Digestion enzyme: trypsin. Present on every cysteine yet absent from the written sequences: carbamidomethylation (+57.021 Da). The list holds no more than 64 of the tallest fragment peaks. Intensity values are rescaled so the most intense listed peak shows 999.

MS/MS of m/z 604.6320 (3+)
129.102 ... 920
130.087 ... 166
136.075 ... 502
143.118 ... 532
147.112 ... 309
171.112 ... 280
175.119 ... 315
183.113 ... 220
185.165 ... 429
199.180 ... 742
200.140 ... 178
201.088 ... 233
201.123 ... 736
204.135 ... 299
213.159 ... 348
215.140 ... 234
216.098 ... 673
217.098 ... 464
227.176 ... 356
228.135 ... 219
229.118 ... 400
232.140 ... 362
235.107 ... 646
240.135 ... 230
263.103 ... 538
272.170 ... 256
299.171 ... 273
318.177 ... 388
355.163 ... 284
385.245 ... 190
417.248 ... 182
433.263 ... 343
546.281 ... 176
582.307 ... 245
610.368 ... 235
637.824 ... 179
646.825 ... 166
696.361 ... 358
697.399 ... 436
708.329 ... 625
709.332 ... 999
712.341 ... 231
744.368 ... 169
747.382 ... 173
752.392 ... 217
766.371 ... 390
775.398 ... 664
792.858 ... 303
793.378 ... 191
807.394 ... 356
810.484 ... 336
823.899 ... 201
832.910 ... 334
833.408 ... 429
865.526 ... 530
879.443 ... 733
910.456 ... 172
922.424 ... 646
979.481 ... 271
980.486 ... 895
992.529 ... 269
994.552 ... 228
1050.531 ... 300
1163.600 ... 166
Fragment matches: 129.102 y1-H2O; 775.398 y15^2+; 235.107 a2; 922.424 y9; 263.103 b2; 833.408 y16^2+ 13C; 318.177 y3; 696.361 y13^2+; 807.394 y8; 832.910 y16^2+; 147.112 y1; 1050.531 y10; 204.135 y2; 582.307 y11^2+; 823.899 y16-H2O^2+; 417.248 y4; 637.824 y12-H2O^2+; 546.281 y5; 1163.600 y11; 646.825 y12^2+; 130.087 y1-NH3
Call: FDGTVELKDGGFEVNGK
Chance of being right: 99%
Elemental formula: C80H122N20O28 | Calculated monoisotopic mass: 1810.8737 Da | Precursor mass error: +0.2 ppm | Matched intensity: 32% | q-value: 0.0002 | Precursor neutral mass: 1810.874 Da | Order taken from the database: G3-T4, G10-F12